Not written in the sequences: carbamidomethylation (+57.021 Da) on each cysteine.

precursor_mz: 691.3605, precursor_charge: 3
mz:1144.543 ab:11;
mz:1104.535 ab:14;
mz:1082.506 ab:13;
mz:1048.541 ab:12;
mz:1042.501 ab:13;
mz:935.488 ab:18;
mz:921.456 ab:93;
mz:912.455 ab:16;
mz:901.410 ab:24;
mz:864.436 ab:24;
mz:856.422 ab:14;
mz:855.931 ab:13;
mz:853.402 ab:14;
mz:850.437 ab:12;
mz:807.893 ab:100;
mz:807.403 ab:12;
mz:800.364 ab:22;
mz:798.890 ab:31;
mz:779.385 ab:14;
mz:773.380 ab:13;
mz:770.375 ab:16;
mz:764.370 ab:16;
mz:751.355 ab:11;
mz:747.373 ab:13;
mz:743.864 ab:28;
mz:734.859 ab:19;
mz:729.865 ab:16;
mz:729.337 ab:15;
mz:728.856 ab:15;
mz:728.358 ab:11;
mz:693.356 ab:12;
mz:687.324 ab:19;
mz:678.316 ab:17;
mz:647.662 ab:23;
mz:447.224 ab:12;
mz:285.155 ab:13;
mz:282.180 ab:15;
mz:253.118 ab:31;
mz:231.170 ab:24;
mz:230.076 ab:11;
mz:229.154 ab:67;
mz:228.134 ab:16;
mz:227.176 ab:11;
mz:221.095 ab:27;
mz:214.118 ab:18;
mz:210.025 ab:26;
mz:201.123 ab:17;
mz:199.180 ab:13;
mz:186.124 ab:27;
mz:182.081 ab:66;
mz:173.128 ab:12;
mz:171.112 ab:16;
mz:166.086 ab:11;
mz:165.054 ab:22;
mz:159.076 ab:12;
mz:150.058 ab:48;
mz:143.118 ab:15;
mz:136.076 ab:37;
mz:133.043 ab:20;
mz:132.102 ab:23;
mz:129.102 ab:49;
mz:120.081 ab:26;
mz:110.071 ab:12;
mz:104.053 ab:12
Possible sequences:
#1 NDSQRQATKDAGTIAGLNVL (prob. 0.99)
Modifications: none
Elemental formula: C85H146N28O32
Theoretical neutral mass: 2071.0658 Da
Backbone bonds with an ion: 11 of 19
Taxon: Homo sapiens
Precursor neutral mass: 2071.060 Da
Order not shown by the fragments: N1-D2, S3-A7, K9-D10, A11-T13
Interpreted peaks:
m/z 132.10: y1+
m/z 231.17: y2+
m/z 230.08: b2+
m/z 800.36: b7+
m/z 901.41: b8+
m/z 1144.54: b10+
m/z 687.32: b13++
m/z 743.86: b14++
m/z 779.39: b15++
m/z 807.89: b16++
m/z 864.44: b17++
m/z 921.46: b18++
m/z 678.32: b13-H2O++
m/z 734.86: b14-H2O++
m/z 770.38: b15-H2O++
m/z 798.89: b16-H2O++
m/z 855.93: b17-NH3++
m/z 912.46: b18-H2O++
m/z 285.16: internal GLN

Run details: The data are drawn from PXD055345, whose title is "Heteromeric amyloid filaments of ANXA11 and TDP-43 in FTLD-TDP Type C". The sample was obtained from Homo sapiens. Recorded for this sample: material: prefrontal cortex, sarkosyl-insoluble filament extract; clinical group: FTLD-TDP type C; extract: sarkosyl-insoluble, chymotrypsin digest; fraction: 4. Protease used: chymotrypsin. Measured on Q Exactive Plus (HCD).